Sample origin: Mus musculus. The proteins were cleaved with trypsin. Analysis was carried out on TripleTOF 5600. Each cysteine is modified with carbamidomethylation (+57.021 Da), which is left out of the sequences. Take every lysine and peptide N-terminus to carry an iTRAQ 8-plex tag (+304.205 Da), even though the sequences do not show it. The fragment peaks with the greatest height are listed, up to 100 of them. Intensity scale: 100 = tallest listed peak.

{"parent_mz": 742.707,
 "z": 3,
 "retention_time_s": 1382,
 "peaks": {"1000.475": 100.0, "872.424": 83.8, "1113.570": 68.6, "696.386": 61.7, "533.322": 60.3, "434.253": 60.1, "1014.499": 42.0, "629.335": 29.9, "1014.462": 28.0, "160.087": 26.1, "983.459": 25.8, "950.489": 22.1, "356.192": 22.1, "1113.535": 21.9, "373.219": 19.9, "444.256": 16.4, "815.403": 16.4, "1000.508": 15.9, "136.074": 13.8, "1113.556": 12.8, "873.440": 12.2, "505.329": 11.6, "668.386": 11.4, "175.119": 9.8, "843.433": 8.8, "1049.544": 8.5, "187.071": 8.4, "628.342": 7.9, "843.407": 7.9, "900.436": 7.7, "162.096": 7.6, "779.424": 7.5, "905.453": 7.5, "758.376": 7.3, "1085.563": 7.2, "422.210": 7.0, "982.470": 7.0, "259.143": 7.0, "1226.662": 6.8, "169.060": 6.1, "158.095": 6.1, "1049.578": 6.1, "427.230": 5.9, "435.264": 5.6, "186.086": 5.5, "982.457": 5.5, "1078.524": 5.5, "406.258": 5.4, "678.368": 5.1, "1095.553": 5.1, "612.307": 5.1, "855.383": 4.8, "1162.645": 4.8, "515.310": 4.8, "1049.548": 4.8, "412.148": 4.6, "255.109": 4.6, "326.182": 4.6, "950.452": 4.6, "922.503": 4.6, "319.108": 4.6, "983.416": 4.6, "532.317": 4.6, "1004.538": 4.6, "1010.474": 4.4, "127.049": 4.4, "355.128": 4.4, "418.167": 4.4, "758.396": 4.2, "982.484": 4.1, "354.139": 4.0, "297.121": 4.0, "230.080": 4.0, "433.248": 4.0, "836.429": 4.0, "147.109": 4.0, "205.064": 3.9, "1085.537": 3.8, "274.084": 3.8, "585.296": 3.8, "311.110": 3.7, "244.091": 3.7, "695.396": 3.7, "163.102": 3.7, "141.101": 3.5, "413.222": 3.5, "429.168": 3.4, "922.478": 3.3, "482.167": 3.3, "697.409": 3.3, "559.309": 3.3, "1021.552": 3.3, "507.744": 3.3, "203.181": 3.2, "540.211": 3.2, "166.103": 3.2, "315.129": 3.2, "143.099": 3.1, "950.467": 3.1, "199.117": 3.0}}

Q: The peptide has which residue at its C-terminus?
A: R (arginine).

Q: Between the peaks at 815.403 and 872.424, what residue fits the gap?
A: The difference is 57.021, which corresponds to glycine (G), residue mass 57.021.

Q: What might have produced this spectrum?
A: EVYM[Oxidation]GNVIQGGEGQAPTR
Chance of being right: 0.99

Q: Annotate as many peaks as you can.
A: y(10) = 1000.475; y(9) = 872.424; y(11) = 1113.570; b(3) = 696.386; b(2) = 533.322; b(1) = 434.253; b(6) = 1014.499; y(6) = 629.335; y(10)-NH3 = 983.459; b(6)-CH4SO = 950.489; y(3)-NH3 = 356.192; y(3) = 373.219; y(4) = 444.256; y(8) = 815.403; imm(Y) = 136.074; b(7) = 1113.556; a(2) = 505.329; a(3) = 668.386; y(1) = 175.119; b(4) = 843.433; internal-GE = 187.071; b(5) = 900.436; b(4)-CH4SO = 779.424; y(7) = 758.376; a(7) = 1085.563; y(10)-H2O = 982.470; y(2)-NH3 = 259.143; b(8) = 1226.662; internal-GE-H2O = 169.060; y(1)-NH3 = 158.095; y(4)-NH3 = 427.230; internal-QG = 186.086; a(1) = 406.258; b(3)-H2O = 678.368; b(7)-H2O = 1095.553; y(6)-NH3 = 612.307; y(9)-NH3 = 855.383; b(8)-CH4SO = 1162.645; b(2)-H2O = 515.310; internal-M[Oxidation]GN = 319.108; internal-EGQ-H2O = 297.121; internal-M[Oxidation]G = 205.064; internal-GGE = 244.091; internal-YM[Oxidation]GN = 482.167; internal-EGQ = 315.129